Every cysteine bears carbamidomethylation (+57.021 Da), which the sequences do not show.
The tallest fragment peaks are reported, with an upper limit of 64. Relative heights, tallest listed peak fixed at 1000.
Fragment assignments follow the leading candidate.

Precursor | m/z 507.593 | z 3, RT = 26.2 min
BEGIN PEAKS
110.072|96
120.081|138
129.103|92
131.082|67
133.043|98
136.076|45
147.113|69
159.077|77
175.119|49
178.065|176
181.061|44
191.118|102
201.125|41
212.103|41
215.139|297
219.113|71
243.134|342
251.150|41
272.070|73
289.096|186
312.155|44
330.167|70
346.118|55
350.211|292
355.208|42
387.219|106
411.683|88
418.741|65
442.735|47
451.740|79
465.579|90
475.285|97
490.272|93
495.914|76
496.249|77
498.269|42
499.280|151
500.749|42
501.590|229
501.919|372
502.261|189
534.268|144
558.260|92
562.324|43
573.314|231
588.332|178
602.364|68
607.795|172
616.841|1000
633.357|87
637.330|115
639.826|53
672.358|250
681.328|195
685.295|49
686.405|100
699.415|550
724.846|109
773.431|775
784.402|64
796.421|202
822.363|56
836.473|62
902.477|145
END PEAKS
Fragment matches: y(1) +R (175.119); y(6) (602.364); y(7) +P (699.415); y(7)(2+) (350.211); y(8) +H (836.473); y(8)(2+) (418.741); y(9)(2+) +L (475.285); y(11)(2+) +PE (588.332); y(12)(2+) +G (616.841); b(2) +CQ (289.096); b(3) +G (346.118); b(6) +PEL (685.295); b(7) +H (822.363); b(7)(2+) (411.683); y(13)-NH3(2+) (672.358); b(2)-NH3 (272.070); a(1) (133.043); precursor-H2O(3+) (501.590); precursor-NH3(3+) (501.919); AS-CO internal (131.082); AS internal (159.077); SI internal (201.125); EL-CO internal (215.139); EL internal (243.134); LH internal (251.150); imm(H) (110.072)
Shortlist: {"CQGPELHPGVASIR": "99%"}
Mods: only the fixed ones; Elemental formula: C64H105N21O20S; Calculated monoisotopic mass: 1519.7565 Da; Share of listed intensity explained: 52%; Bonds covered: 7 of 13; Measured neutral mass: 1519.757 Da; Order not shown by the fragments: C1-Q2, P4-E5, G9-I13

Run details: Sample conditions: run type: standard. MS2 fragmentation method: HCD. The peptides are synthetic standards.